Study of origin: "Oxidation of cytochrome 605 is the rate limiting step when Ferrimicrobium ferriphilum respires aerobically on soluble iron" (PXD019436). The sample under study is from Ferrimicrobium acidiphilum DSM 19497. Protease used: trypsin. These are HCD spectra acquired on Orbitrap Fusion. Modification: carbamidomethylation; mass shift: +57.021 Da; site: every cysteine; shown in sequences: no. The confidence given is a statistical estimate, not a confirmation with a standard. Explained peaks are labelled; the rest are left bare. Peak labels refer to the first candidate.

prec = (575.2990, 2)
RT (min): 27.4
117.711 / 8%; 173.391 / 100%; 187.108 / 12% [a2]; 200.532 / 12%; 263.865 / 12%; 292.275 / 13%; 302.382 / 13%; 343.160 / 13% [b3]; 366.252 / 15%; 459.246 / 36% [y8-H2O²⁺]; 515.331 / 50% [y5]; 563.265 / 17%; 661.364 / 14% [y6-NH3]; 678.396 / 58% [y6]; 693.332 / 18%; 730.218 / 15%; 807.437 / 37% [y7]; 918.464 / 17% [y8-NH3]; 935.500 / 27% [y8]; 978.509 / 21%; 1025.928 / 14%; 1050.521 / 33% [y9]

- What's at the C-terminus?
  R, arginine.

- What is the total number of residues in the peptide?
  Length: 10 residues.

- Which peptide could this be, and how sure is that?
  VDQEYGGIIR (99%)

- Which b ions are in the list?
  b3.

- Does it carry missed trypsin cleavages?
  It has none.

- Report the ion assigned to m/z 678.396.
  It is y6 at m/z 678.396: the last 6 residues (YGGIIR), charge 1+.